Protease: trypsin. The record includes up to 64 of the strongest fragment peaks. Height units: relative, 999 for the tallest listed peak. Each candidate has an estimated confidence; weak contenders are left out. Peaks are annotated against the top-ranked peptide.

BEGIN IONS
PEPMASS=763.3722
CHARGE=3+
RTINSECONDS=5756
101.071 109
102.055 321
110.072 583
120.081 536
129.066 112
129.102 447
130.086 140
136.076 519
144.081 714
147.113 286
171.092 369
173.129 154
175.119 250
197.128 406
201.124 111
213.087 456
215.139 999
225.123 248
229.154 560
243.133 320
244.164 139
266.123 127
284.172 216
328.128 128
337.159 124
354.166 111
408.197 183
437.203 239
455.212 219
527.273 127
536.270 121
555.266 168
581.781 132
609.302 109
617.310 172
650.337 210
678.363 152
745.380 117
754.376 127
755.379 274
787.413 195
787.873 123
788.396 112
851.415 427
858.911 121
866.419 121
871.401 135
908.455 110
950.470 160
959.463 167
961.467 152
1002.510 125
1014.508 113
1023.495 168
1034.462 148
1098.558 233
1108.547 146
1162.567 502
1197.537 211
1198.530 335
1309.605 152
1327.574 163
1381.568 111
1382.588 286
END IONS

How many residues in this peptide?
It has 20 residues.

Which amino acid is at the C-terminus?
The residue is lysine (K).

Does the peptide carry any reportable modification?
Yes, modified as follows: oxidation on M17.

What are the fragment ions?
a(2) = 215.139, Imm-H = 110.072, Imm-F = 120.081, y(10) = 1162.567, int PD = 213.087, y(1)-H2O = 129.102, b(8) = 851.415, a(1) = 102.055, b(2) = 243.133, y(1) = 147.113, b(2)-H2O = 225.123, y(10)-CH4SO = 1098.558, b(4)-H2O = 455.212, y(2) = 284.172, y(7)-CH4SO = 787.413, int AAHQ = 408.197, y(5) = 617.310, y(18)²⁺ = 1023.495, b(10)-NH3²⁺ = 555.266, y(8) = 950.470, int TV-CO = 173.129, b(9)-H2O = 961.467, y(11) = 1309.605, b(10)-H2O = 1108.547, y(1)-NH3 = 130.086, b(16)-NH3²⁺ = 871.401, y(10)²⁺ = 581.781, int HQ = 266.123, int AHQ = 337.159, y(13)²⁺ = 787.873, y(15)²⁺ = 858.911, int TV = 201.124, b(3)-H2O = 354.166, y(16)²⁺ = 908.455, Imm-Q = 101.071

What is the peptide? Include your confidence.
1. ELETVAAHQFPDVSFSM(ox)VHK, 0.99

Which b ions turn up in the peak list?
b2 and b8.